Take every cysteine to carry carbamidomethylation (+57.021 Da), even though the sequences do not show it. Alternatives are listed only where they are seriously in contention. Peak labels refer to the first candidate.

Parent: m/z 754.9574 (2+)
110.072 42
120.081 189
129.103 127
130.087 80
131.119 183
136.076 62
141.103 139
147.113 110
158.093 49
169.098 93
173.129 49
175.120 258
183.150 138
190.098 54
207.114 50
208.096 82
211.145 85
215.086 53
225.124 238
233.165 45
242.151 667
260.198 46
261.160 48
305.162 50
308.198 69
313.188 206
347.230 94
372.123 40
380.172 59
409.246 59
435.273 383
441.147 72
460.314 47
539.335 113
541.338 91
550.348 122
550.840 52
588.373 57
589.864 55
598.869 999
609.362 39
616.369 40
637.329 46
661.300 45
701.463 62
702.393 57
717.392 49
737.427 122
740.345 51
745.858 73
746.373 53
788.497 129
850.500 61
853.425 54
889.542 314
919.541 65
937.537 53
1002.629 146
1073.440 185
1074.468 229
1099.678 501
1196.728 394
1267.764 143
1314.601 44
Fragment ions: [(147.113, "y1"), (260.198, "y2"), (347.230, "y3"), (460.314, "y4"), (588.373, "y5"), (701.463, "y6"), (788.497, "y7"), (889.542, "y8"), (1002.629, "y9"), (1099.678, "y10"), (550.348, "y10^2"), (1196.728, "y11"), (598.869, "y11^2"), (1267.764, "y12"), (242.151, "b2"), (313.188, "b3"), (129.103, "y1-18"), (130.087, "y1-17"), (541.338, "y10-18^2"), (589.864, "y11-18^2"), (225.124, "b2-17"), (141.103, "internal-AP-28"), (169.098, "internal-AP"), (183.150, "internal-PL-28"), (211.145, "internal-PL"), (308.198, "internal-PPL"), (409.246, "internal-PPLT"), (609.362, "internal-PPLTSL")]
Likeliest peptide: LQAPPLTSLQLSLK, confident, 99%
Modified residues: none
Calculated mass: 1507.8974 Da
Mass error: +1.9 ppm
Intensity explained: 62%
Protein: Cytoplasmic dynein 2 intermediate chain 2 (DYNC2I2, Q96EX3)
Protein positions: 423-436
Species: Homo sapiens
Stretches of unproven order: L1-Q2

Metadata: Sample origin: Homo sapiens. MS2 fragmentation method: HCD.